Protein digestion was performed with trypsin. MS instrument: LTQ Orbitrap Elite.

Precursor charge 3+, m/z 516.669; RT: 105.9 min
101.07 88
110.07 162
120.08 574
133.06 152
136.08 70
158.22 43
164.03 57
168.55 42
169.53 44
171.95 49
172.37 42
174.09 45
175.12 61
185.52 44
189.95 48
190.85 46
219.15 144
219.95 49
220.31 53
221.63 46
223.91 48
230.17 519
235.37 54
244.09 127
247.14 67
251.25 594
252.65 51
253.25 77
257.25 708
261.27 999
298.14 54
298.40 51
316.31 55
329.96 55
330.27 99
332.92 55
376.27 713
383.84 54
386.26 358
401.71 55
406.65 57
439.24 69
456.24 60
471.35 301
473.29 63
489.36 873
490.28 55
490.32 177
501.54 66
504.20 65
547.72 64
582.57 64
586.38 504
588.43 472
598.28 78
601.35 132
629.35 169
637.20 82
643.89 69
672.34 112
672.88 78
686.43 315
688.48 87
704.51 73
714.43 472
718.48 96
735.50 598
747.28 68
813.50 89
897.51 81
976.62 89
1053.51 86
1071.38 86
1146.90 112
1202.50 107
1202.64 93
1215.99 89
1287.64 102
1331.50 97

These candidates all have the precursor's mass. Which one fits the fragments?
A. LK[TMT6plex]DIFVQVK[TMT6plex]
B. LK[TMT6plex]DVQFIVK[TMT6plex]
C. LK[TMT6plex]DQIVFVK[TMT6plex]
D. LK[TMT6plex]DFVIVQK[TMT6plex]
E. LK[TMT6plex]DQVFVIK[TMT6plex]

Candidate E. Count of matched b and y ions: 3 for A, 6 for B, 4 for C, 3 for D and 8 for E.

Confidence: confident
Fragment matches: immonium Q 101.07; immonium F 120.08; tag ion 230.17; y_1 376.27; b_2 471.35; y_2 489.36; b_3 586.38; y_3 588.43; K[TMT6plex]DQ internal 601.35; b_4 714.43; y_4 735.50; b_5 813.50